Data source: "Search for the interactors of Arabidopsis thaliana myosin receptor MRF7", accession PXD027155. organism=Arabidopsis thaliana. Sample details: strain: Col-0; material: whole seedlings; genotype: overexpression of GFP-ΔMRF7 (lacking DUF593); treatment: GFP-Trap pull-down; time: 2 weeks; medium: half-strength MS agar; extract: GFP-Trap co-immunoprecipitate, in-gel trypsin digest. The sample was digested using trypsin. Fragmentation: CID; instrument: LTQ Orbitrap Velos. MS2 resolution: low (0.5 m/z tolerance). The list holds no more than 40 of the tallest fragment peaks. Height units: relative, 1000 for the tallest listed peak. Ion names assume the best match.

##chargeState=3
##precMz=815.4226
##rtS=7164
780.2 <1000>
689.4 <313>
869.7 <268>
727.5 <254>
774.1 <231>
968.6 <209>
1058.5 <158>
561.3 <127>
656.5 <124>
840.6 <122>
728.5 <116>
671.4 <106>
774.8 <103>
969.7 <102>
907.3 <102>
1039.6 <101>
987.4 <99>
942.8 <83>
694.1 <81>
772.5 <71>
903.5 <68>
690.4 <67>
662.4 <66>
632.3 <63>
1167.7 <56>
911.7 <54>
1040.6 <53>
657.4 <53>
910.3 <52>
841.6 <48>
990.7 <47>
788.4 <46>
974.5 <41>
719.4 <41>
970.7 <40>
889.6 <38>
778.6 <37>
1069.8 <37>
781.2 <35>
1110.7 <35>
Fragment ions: [(561.3, "y5"), (632.3, "y6"), (689.4, "y7"), (788.4, "y8"), (889.6, "y9"), (990.7, "y10"), (694.1, "y13^2"), (987.4, "b11"), (1058.5, "b12"), (778.6, "b16^2"), (907.3, "b19^2"), (942.8, "b20^2"), (662.4, "b14-H2O^2"), (869.7, "b18-H2O^2"), (671.4, "b14^2 or y7-H2O"), (690.4, "y7 isotope")]
Proposed sequence: AGPSSSSLSNVAPWITTVGAGTLDR
Posterior probability: 90%
Mods: none
Calculated monoisotopic mass: 2443.2343 Da
Mass error: +4.8 ppm
Explained intensity: 36%
Bond coverage: 8 of 24
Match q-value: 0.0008
Measured neutral mass: 2443.246 Da
Termini: one end was not made by the enzyme
Residues whose order the peaks leave open: A1-V11, P13-I15, G21-R25